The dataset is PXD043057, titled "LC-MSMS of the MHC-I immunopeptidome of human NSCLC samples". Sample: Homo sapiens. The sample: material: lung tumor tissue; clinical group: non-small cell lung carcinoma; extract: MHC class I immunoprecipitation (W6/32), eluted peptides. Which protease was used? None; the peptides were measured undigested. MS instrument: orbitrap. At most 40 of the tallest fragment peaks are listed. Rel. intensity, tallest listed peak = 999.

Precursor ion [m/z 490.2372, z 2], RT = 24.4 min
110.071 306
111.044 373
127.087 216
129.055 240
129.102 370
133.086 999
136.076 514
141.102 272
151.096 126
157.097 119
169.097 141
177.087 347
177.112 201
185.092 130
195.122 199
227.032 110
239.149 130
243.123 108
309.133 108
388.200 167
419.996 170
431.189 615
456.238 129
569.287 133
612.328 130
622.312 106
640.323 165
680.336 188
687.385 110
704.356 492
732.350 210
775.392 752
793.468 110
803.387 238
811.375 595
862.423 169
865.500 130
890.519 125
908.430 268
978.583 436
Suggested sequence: APMRPSYSA
Confidence in the match: very high
Competing matches: -
Monoisotopic mass: 978.4593 Da | Precursor error: +0.6 ppm | Explained intensity: 40% | Backbone bonds with an ion: 6 of 8 | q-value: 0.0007 | Precursor neutral mass: 978.460 Da | Residues the ladder does not order: P5-S6, S8-A9
Labelled peaks: immonium Y 136.076, a2 141.102, b2 169.097, y2 177.087, b4 456.238, internal PMRPS 569.287, a6 612.328, b6-H2O 622.312, b6 640.323, y6 680.336, internal PMRPSY 732.350, a7 775.392, b7 803.387, y7 811.375, y8 908.430